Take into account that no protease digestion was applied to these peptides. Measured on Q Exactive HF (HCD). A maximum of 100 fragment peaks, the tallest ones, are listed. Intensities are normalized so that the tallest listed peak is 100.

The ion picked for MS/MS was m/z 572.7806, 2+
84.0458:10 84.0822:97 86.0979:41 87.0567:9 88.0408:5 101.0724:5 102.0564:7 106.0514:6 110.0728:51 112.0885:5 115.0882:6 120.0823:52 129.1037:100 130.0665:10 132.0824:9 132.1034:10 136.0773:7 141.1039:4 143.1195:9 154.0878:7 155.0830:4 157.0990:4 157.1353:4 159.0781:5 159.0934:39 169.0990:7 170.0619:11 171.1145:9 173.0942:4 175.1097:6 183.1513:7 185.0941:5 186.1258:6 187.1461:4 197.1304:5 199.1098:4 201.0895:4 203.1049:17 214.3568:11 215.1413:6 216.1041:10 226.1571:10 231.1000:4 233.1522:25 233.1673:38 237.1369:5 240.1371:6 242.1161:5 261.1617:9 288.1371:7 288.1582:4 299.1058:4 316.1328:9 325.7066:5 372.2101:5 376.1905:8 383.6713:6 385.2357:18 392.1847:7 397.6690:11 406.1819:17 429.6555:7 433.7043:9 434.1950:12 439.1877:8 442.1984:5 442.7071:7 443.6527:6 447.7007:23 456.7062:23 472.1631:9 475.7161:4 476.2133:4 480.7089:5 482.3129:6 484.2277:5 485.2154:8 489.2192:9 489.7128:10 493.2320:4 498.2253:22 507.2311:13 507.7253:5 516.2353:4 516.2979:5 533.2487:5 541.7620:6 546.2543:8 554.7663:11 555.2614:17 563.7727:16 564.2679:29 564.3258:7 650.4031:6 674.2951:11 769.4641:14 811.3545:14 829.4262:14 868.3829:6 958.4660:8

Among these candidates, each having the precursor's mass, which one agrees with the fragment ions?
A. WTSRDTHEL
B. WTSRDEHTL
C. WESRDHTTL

(C)
Matched b and y ions per candidate: 5 for A, 6 for B and 10 for C.

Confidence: 99%
Peak identities:
84.05  imm(E-H2O)
86.10  imm(L/I)
88.04  imm(D)
102.06  imm(E)
110.07  imm(H)
112.09  imm(R-NH3)
132.10  y1
159.09  imm(W)
215.14  y2-H2O
233.15  y2
288.14  a2
316.13  b2
397.67  b6-NH3^2+
406.18  b6^2+
447.70  b7-H2O^2+
456.71  b7^2+
498.23  b8-H2O^2+
507.23  b8^2+
507.73  b8^2+ isotope
563.77  precursor-H2O^2+
564.27  precursor-NH3^2+
674.30  b5
811.35  b6
829.43  y7
958.47  y8